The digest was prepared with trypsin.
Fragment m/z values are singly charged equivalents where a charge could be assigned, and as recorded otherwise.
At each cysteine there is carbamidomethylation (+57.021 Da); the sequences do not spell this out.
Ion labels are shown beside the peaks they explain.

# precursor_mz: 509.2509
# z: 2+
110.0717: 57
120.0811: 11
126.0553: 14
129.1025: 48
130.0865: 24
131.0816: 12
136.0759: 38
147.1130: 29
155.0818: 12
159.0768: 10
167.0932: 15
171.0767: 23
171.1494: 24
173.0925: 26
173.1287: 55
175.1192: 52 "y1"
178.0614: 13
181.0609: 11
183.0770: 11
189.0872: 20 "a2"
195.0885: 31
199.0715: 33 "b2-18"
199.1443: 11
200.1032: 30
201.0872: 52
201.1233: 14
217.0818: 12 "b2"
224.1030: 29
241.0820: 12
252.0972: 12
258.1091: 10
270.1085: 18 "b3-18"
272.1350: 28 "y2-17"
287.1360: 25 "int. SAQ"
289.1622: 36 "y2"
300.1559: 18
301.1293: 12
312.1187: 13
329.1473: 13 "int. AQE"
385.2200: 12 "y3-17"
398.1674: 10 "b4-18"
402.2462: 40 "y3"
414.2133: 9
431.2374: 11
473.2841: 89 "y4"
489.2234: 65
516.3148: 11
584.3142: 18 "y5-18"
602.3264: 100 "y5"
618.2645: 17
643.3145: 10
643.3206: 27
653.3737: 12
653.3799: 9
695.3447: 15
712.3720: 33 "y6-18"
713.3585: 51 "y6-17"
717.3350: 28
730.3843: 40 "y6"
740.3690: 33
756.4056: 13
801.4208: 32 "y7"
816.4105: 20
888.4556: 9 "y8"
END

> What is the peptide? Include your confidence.
ESAQEALNR
How sure: confident

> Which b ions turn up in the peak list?
b2.

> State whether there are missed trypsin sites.
No site was missed.

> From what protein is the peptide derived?
SFRICE_000935 (SFRICE_000935, A0A2H1V9H7, Spodoptera frugiperda), residues 189 to 197; it is shared, with other genes numbering 2.